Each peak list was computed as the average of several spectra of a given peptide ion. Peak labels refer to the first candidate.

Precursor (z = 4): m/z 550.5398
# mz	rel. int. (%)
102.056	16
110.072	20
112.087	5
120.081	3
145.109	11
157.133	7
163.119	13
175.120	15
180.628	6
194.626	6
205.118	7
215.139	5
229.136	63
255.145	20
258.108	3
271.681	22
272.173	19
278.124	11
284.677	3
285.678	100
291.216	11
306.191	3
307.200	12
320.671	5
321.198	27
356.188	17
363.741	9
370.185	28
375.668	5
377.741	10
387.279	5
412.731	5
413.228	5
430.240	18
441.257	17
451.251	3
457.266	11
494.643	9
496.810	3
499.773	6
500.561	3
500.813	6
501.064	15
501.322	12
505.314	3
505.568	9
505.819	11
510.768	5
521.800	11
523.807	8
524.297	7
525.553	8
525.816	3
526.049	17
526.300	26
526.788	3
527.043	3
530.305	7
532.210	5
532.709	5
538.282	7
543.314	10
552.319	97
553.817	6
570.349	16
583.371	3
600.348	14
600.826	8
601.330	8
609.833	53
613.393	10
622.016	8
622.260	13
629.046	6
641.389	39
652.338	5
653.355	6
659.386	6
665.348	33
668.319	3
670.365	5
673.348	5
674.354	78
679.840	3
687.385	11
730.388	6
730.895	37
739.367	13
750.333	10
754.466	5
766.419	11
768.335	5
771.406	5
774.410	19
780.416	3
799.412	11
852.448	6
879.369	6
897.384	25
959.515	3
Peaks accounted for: 175.120 = y1, 272.173 = y2, 430.240 = y4, 600.348 = y6, 687.385 = y7, 774.410 = y8, 523.807 = y9^2+, 552.319 = y10^2+, 609.833 = y11^2+, 674.354 = y12^2+, 730.895 = y13^2+, 766.419 = y14^2+, 194.626 = b2^2+, 278.124 = b3^2+, 668.319 = b4, 739.367 = b5, 370.185 = b5^2+, 852.448 = b6, 255.145 = y2-17, 356.188 = y3-17, 526.300 = y5-17, 670.365 = y7-17, 600.826 = y11-18^2+, 601.330 = y11-17^2+, 665.348 = y12-18^2+, 457.266 = b3-98, 229.136 = b3-98^2+, 570.349 = b4-98, 285.678 = b4-98^2+, 641.389 = b5-98, 321.198 = b5-98^2+, 754.466 = b6-98, 377.741 = b6-98^2+, 499.773 = b8-98^2+, 526.049 = parent-98^4+, 102.056 = immonium E, 112.087 = immonium R-17, 145.109 = cleaved tag
Sequences that fit:
1. (itraq4)-RSS(ph)LAIEDGK(itraq4)SSGLGTPR: 80%
2. (itraq4)-RS(ph)SLAIEDGK(itraq4)SSGLGTPR: 15%
The site of the modification is ambiguous.
Species: Mus musculus

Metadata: The analysed material came from Mus musculus. Dissociation method: HCD.